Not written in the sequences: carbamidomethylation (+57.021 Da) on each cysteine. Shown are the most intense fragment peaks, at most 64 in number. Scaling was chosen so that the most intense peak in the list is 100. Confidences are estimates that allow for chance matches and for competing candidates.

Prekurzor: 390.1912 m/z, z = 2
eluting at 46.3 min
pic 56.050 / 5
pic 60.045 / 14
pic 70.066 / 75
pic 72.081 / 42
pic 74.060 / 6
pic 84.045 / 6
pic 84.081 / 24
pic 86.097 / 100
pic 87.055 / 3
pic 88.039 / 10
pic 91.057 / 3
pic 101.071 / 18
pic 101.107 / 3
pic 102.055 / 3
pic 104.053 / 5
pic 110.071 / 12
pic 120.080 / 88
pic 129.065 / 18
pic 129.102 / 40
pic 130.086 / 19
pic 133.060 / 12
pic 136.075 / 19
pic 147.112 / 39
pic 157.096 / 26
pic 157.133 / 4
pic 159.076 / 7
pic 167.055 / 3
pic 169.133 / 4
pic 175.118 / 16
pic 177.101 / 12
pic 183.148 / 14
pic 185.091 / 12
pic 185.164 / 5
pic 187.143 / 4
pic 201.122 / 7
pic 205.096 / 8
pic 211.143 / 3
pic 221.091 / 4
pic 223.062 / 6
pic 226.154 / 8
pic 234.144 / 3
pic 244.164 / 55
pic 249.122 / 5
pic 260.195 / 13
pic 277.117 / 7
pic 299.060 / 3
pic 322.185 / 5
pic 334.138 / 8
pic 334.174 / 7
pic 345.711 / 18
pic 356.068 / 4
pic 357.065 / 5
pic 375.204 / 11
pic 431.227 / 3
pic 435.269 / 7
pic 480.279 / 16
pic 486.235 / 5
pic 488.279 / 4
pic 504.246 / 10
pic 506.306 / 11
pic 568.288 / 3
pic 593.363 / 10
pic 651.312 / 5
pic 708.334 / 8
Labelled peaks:
  70.066 immonium P
  84.045 immonium E-H2O
  84.081 immonium K-NH3
  101.071 a2
  101.107 immonium K
  102.055 immonium E
  104.053 immonium M
  120.080 immonium F
  129.065 b2
  129.102 y1-H2O
  130.086 y1-NH3
  147.112 y1
  226.154 y2-H2O
  244.164 y2
  334.138 int(GFE)
  375.204 y3
  486.235 y4-H2O
  504.246 y4
  651.312 y5
  708.334 y6
Hits: {"AGFEMPK": "99%"}
PTMs: none
Calculated monoisotopic mass: 778.3684 Da
Precursor error: -0.7 ppm
Explained intensity: 48%
Cleavages seen: 6 of 6
Protein match: AHNAK nucleoprotein (AHNAK, A0A671VWS5)
Protein positions: 1263-1269
Organism: Sparus aurata
Measured neutral mass: 778.368 Da

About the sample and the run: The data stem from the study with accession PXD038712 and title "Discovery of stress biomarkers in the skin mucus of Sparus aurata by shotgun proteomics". The material is from Sparus aurata. Recorded for this sample: material: skin mucus; treatment: hypoxia. Protein digestion was performed with trypsin. Data acquired on Q Exactive.